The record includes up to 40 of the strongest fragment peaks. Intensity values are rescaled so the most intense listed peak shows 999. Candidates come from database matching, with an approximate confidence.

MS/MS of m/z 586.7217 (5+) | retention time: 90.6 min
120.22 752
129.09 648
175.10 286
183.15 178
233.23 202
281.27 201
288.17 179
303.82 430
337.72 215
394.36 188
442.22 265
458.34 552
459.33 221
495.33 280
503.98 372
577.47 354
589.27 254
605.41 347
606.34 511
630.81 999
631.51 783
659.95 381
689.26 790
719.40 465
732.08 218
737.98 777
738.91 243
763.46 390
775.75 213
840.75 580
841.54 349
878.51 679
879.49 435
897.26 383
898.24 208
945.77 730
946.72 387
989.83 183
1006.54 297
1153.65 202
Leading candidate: SKDFQLFSSPLGKDLLFKDSAFGLLR
Assignment confidence: near certain
Source protein: Serotransferrin (Tf, Q921I1)
Fragment annotation: 630.81: y17^3+ | 737.98: y20^3+ | 120.22: imm(F) | 945.77: y17^2+ | 878.51: y8 | 840.75: y15^2+ | 458.34: y4 | 606.34: b5 | 719.40: b6 | 879.49: y8 iso1 | 303.82: b5^2+ | 763.46: y7 | 897.26: y16^2+ | 659.95: y18^3+ | 503.98: y9^2+ | 577.47: y10^2+ | 605.41: y5 | 1006.54: y9 | 175.10: y1 | 589.27: b5-17 | 459.33: y4 iso1 | 732.08: y20-18^3+ or y20-17^3+ | 1153.65: y10 | 288.17: y2

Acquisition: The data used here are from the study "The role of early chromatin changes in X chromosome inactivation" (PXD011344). Material from Mus musculus was analysed. Proteins were cut into peptides with trypsin. The instrument in this experiment was Orbitrap Fusion; ions were fragmented by HCD. Fragments were measured at unit resolution, so match them within 0.5 m/z.